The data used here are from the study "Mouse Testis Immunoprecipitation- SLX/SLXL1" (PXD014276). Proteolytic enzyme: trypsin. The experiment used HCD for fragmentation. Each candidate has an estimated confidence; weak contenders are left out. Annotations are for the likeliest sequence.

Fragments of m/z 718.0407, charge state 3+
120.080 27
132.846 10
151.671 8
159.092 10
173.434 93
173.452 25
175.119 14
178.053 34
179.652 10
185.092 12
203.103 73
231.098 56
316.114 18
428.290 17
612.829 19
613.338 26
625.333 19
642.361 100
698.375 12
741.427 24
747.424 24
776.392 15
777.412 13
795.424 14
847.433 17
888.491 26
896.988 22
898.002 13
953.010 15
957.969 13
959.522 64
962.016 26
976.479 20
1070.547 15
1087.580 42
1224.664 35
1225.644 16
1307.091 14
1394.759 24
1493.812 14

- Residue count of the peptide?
  Residue count: 19.

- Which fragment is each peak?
  175.12 is y1+, 642.36 is y5+, 741.43 is y6+, 888.49 is y7+, 959.52 is y8+, 1087.58 is y9+, 1224.66 is y10+, 612.83 is y10++, 1394.76 is y12+, 1493.81 is y13+, 747.42 is y13++, 896.99 is y16++, 231.10 is b2+, 625.33 is y5-NH3+, 1070.55 is y9-NH3+, 953.01 is y17-NH3++, 203.10 is a2+, 316.11 is int. EEG, 120.08 is F immonium

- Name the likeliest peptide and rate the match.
  * TEEGEIVGLHQAFVPEIQR [99%]

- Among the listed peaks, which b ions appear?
  b2.